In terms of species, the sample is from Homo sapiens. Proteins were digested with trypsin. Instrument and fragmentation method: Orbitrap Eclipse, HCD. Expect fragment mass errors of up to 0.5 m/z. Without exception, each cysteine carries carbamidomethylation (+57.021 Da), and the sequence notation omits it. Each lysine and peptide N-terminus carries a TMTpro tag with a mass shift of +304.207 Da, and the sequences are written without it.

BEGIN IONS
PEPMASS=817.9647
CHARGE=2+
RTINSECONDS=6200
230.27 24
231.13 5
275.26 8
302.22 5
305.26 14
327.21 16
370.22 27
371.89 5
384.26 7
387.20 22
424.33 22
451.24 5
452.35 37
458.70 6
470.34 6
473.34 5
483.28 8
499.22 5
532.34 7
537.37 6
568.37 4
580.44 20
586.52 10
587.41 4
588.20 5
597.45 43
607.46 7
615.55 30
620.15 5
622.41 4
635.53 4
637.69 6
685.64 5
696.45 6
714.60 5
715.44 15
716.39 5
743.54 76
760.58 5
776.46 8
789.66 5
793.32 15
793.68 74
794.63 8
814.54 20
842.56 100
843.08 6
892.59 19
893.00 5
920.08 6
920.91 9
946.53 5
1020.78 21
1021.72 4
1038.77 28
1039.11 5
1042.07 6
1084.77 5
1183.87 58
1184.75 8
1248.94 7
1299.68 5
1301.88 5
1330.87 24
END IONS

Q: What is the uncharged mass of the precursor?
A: Evaluating 2 × (m/z − 1.00728) gives 1633.915 Da.

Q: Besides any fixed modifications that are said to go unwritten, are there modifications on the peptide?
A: No, none to report.

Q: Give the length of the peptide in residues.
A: 11 amino acid residues.

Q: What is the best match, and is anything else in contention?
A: FYQVPVPLPDR - 99%

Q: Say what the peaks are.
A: 370.22 y3-NH3, 387.20 y3, 424.33 a1, 452.35 b1, 483.28 y4-NH3, 580.44 y5-NH3, 597.45 y5, 615.55 b2, 696.45 y6, 715.44 a3, 743.54 b3, 776.46 y7-NH3, 793.68 y7, 794.63 y7 M+1, 814.54 a4, 842.56 b4, 892.59 y8, 1020.78 y9, 1038.77 b6, 1183.87 y10, 1184.75 y10 M+1, 1248.94 b8

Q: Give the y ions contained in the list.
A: y3, y5, y6, y7, y8, y9 and y10.